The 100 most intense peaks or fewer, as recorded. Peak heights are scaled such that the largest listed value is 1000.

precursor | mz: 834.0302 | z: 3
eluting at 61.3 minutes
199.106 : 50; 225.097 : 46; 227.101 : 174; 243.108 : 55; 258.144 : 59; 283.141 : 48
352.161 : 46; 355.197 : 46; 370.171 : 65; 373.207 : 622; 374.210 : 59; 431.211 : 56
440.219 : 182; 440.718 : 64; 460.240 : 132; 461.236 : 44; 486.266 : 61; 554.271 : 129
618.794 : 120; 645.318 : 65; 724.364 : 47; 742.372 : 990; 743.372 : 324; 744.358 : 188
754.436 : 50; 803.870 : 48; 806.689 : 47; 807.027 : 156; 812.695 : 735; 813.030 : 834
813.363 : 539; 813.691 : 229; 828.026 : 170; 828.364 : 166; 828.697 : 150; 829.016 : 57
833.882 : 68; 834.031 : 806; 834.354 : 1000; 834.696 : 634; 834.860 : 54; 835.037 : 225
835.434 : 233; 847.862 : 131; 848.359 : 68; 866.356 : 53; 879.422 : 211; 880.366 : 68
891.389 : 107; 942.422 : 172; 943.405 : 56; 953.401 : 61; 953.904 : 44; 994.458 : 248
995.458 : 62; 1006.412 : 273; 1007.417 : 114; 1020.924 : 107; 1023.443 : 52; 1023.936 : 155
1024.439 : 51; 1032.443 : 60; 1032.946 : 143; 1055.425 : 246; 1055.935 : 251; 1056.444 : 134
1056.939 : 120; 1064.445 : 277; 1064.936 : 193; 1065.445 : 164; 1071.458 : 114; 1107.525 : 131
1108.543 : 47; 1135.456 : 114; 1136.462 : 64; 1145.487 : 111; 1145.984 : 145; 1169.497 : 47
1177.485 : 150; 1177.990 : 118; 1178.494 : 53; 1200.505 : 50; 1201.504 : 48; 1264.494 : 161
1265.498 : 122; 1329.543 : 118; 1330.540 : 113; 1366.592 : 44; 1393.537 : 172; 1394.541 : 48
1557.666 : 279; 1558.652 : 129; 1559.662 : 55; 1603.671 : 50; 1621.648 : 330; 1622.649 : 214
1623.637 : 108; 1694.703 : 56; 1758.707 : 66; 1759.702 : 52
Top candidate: (ac)-SSLREEM(ox)DEEELDHPNASPEK
Match confidence: high
PTMs: acetylation on the N-terminus and oxidation on M7; Theoretical neutral mass: 2499.0707 Da; Mass error: -0.8 ppm; Explained intensity: 68%; Residues the ladder does not order: S1-R4, N16-A17, P19-E20
Fragment assignments: 199.106 -> int PE-CO | 227.101 -> int PE | 258.144 -> y2-H2O+ | 283.141 -> int PNA | 355.197 -> y3-H2O+ | 370.171 -> int PNAS | 373.207 -> y3+ | 374.210 -> y3+ iso1 | 431.211 -> y8-H2O++ | 440.219 -> y8++ | 440.718 -> y8++ iso1 | 460.240 -> y4+ | 486.266 -> b4+ | 554.271 -> y10++ | 618.794 -> y11++ | 645.318 -> y6+ | 724.364 -> y7-H2O+ | 742.372 -> y7+ | 743.372 -> y7+ iso1 | 744.358 -> b6+ | 812.695 -> parent-CH4SO+++ | 813.030 -> parent-CH4SO+++ iso1 | 813.363 -> parent-CH4SO+++ iso2 | 813.691 -> parent-CH4SO+++ iso3 | 828.026 -> parent-H2O+++ | 828.364 -> parent-H2O+++ iso1 | 828.697 -> parent-H2O+++ iso2 | 834.031 -> parent+++ | 879.422 -> y8+ | 891.389 -> b7+ | 994.458 -> y9+ | 995.458 -> y9+ iso1 | 1006.412 -> b8+ | 1007.417 -> b8+ iso1 | 1020.924 -> b17++ | 1055.425 -> b18-H2O++ | 1055.935 -> b18-H2O++ iso1 | 1056.444 -> b18-H2O++ iso2 | 1056.939 -> b18-H2O++ iso3 | 1064.445 -> b18++ | 1071.458 -> b9-CH4SO+ | 1135.456 -> b9+ | 1136.462 -> b9+ iso1 | 1177.485 -> b20++ | 1177.990 -> b20++ iso1 | 1178.494 -> b20++ iso2 | 1200.505 -> b10-CH4SO+ | 1201.504 -> b10-CH4SO+ iso1 | 1264.494 -> b10+ | 1265.498 -> b10+ iso1 | 1329.543 -> b11-CH4SO+ | 1330.540 -> b11-CH4SO+ iso1 | 1393.537 -> b11+ | 1394.541 -> b11+ iso1 | 1621.648 -> b13+ | 1622.649 -> b13+ iso1 | 1694.703 -> b14-CH4SO+ | 1758.707 -> b14+ | 1759.702 -> b14+ iso1

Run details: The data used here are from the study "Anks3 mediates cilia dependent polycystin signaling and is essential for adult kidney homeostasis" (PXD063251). The sample was sourced from Mus musculus. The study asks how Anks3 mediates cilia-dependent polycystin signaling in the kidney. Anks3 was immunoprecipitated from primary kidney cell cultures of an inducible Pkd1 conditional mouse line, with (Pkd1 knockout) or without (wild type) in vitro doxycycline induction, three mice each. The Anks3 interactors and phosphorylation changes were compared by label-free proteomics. Sample conditions: strain: Pkd1 flox/flox; Pax8rtTA; TetOCre; material: primary kidney cell culture; extract: anti-Anks3 immunoprecipitate, 75 kDa gel band. Proteolytic enzyme: trypsin. Data acquired on Q Exactive Plus.